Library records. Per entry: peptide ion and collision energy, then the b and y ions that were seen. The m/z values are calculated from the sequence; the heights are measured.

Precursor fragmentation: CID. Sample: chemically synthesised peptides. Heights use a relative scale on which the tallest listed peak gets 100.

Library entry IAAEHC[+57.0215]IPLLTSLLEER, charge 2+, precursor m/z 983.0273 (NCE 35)
[304.162,2] "y2" | [385.208,1] "b4" | [433.204,2] "y3" | [503.263,1] "b9 2+" | [522.267,8] "b5" |
[537.314,1] "y9 2+" | [546.288,2] "y4" | [559.805,1] "b10 2+" | [585.840,1] "y10 2+" | [642.382,1] "y11 2+" |
[653.845,1] "b12 2+" | [659.372,2] "y5" | [682.298,19] "b6" | [710.387,1] "b13 2+" | [722.397,1] "y12 2+" |
[746.404,5] "y6" | [790.927,17] "y13 2+" | [795.382,37] "b7" | [831.450,1] "b15 2+" | [847.452,12] "y7" |
[855.448,2] "y14 2+" | [890.967,7] "y15 2+" | [892.435,3] "b8" | [895.971,1] "b16 2+" | [926.485,3] "y16 2+" |
[960.536,6] "y8" | [1005.519,2] "b9" | [1073.620,2] "y9" | [1118.603,4] "b10" | [1170.673,100] "y10" |
[1219.650,1] "b11" | [1283.757,20] "y11" | [1306.682,1] "b12" | [1419.766,1] "b13" | [1443.788,19] "y12" |
[1532.850,2] "b14" | [1580.846,3] "y13" | [1661.893,2] "b15" | [1709.889,1] "y14" | [1780.926,1] "y15" |
[1790.936,2] "b16"

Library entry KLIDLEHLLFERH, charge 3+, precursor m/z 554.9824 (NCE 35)
[156.077,1] "y1" | [178.139,1] "b3 2+" | [221.114,1] "y3 2+" | [242.186,2] "b2" | [292.194,1] "b5 2+" |
[294.648,1] "y4 2+" | [312.178,6] "y2" | [351.190,2] "y5 2+" | [355.270,2] "b3" | [407.732,11] "y6 2+" |
[425.245,38] "b7 2+" | [441.220,11] "y3" | [470.297,9] "b4" | [476.262,15] "y7 2+" | [481.787,36] "b8 2+" |
[538.329,23] "b9 2+" | [583.381,2] "b5" | [588.289,45] "y4" | [597.325,19] "y9 2+" | [611.863,5] "b10 2+" |
[654.838,13] "y10 2+" | [676.385,7] "b11 2+" | [701.373,53] "y5" | [711.380,100] "y11 2+" | [712.424,27] "b6" |
[754.435,36] "b12 2+" | [767.922,87] "y12 2+" | [814.457,15] "y6" | [849.483,17] "b7" | [951.516,3] "y7" |
[962.567,3] "b8" | [1075.651,1] "b9" | [1080.558,1] "y8" | [1193.643,1] "y9" | [1222.719,1] "b10" |
[1308.670,1] "y10" | [1351.762,1] "b11"

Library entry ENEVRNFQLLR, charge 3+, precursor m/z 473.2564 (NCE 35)
[144.605,1] "y2 2+" | [175.119,14] "y1" | [201.147,60] "y3 2+" | [244.093,6] "b2" | [265.176,6] "y4 2+" |
[288.203,31] "y2" | [338.711,31] "y5 2+" | [373.135,9] "b3" | [395.732,5] "y6 2+" | [401.287,100] "y3" |
[445.212,49] "b7 2+" | [473.783,1] "y7 2+" | [523.317,47] "y8 2+" | [529.346,87] "y4" | [565.783,2] "b9 2+" |
[587.838,28] "y9 2+" | [622.325,6] "b10 2+" | [628.305,2] "b5" | [676.414,10] "y5" | [742.348,2] "b6" |
[790.457,8] "y6" | [889.416,1] "b7" | [946.558,1] "y7" | [1130.559,1] "b9" | [1174.669,1] "y9"

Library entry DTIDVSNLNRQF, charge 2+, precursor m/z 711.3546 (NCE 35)
[217.082,3] "b2" | [294.145,18] "y2" | [330.166,8] "b3" | [396.212,1] "y6 2+" | [439.728,1] "y7 2+" |
[445.193,24] "b4" | [450.246,33] "y3" | [489.262,1] "y8 2+" | [544.261,48] "b5" | [564.289,100] "y4" |
[564.786,100] "b10 2+" | [603.317,24] "y10 2+" | [628.815,90] "b11 2+" | [631.293,16] "b6" | [653.841,3] "y11 2+" |
[677.373,22] "y5" | [745.336,6] "b7" | [791.416,29] "y6" | [858.420,38] "b8" | [878.448,90] "y7" |
[972.463,14] "b9" | [977.516,16] "y8" | [1092.543,26] "y9" | [1128.564,61] "b10" | [1205.627,1] "y10" |
[1256.623,6] "b11"